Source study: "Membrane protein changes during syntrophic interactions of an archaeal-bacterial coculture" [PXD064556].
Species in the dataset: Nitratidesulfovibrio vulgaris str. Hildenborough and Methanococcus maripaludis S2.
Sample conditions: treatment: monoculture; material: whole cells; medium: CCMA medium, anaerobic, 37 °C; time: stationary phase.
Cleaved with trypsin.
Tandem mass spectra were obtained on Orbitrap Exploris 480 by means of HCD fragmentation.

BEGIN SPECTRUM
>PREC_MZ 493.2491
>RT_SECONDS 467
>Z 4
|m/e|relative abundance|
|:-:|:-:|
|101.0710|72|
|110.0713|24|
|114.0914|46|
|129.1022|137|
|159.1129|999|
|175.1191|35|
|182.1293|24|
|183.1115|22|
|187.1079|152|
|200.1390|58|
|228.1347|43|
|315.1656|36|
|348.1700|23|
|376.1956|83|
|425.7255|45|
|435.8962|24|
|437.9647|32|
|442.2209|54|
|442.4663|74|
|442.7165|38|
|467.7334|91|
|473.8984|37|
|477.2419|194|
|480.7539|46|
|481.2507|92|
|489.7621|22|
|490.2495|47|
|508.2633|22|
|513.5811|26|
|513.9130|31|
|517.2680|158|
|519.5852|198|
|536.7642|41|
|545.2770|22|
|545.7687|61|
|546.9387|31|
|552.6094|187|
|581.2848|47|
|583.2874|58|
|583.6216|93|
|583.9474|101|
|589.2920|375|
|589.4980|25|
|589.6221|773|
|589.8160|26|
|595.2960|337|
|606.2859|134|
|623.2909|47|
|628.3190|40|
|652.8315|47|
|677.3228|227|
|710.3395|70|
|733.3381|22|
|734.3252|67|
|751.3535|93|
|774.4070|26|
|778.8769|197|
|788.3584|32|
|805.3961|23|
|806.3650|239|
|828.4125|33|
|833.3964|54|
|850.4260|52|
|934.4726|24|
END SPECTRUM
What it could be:
- SVQVHDRDVKEAETNSR (high, 99%)
Elemental formula: C79H132N28O31; Monoisotopic mass: 1968.9613 Da; Error: +3.0 ppm; Explained intensity: 57%; Cleavages seen: 14 of 16; Observed mass: 1968.967 Da; Stretches of unproven order: R7-D8, N15-S16
Peak labels: imm. Q at 101.07, imm. H at 110.07, a2 at 159.11, y1 at 175.12, b2 at 187.11, internal-VQ-28 at 200.14, internal-VQ at 228.13, b3 at 315.17, y3 at 376.20, y8^2 at 467.73, y12^3 at 473.90, y4 at 477.24, y9-18^2 at 508.26, y9^2 at 517.27, y13^3 at 519.59, y14^3 at 552.61, y15^3 at 595.30, y5 at 606.29, y16^3 at 628.32, y11^2 at 652.83, y6 at 677.32, y12^2 at 710.34, y13^2 at 778.88, y7-18 at 788.36, b7-17 at 805.40, y7 at 806.37, y14^2 at 828.41